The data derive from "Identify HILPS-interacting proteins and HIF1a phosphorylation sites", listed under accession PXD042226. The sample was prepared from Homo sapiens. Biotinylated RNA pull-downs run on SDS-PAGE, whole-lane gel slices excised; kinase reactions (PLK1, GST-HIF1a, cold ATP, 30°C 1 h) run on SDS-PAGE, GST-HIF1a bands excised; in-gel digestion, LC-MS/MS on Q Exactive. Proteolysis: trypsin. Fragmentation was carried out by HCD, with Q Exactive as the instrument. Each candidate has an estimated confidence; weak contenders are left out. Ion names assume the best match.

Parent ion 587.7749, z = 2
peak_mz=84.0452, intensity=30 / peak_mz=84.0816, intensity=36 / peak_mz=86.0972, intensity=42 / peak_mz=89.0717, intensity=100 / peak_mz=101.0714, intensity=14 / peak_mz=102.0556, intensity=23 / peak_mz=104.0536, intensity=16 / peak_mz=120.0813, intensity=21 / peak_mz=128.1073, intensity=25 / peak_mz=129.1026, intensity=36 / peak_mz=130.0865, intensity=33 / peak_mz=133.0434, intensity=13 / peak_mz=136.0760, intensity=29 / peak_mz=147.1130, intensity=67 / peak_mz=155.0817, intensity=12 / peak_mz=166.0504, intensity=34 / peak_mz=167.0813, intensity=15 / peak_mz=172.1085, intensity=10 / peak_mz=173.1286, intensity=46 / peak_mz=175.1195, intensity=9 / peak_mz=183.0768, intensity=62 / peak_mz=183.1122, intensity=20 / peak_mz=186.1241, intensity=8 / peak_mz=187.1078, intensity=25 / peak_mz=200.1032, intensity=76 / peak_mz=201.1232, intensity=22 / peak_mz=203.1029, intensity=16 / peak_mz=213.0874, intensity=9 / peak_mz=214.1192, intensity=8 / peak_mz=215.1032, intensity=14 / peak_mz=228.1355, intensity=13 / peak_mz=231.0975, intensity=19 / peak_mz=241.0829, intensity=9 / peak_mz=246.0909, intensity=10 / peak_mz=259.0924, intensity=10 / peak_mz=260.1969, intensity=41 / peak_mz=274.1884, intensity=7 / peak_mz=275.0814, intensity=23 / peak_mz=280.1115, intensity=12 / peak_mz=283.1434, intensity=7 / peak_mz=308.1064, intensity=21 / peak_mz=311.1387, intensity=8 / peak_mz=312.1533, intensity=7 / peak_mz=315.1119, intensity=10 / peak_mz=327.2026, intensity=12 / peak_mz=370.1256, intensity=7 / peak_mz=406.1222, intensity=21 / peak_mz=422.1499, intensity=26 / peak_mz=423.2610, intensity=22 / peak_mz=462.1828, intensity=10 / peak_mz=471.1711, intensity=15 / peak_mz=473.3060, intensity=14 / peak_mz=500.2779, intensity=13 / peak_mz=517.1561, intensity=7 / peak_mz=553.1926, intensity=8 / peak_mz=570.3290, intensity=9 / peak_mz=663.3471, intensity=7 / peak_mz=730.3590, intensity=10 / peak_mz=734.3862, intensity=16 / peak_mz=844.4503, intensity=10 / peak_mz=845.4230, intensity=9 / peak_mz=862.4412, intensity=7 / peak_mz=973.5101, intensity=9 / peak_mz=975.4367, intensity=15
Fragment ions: 200.1032: b2, 147.1130: y1, 183.0768: b2-17, 86.0972: imm(L/I), 260.1969: y2, 84.0816: imm(K-17), 129.1026: y1-18, 130.0865: y1-17, 84.0452: imm(Q-17), 136.0760: imm(Y), 422.1499: int(NC[Carbamidomethyl]F), 423.2610: y3, 406.1222: int(MNC[Carbamidomethyl]), 120.0813: imm(F), 104.0536: imm(M), 471.1711: int(C[Carbamidomethyl]FY), 975.4367: y7, 101.0714: imm(Q), 133.0434: imm(C(cam)), 172.1085: a2, 730.3590: y5, 570.3290: y4, 553.1926: int(MNC[Carbamidomethyl]F)
Putative peptide: AQMNC[Carbamidomethyl]FYLK (99%)
Modified residues: carbamidomethylation on C5
Formula: C52H79N13O14S2
Theoretical neutral mass: 1173.5311 Da
Matched intensity: 50%
Protein: Hypoxia-inducible factor 1-alpha (HIF1A, Q16665)
Taxon: Homo sapiens
Neutral mass: 1173.535 Da
Residues whose order the peaks leave open: A1-Q2, M3-N4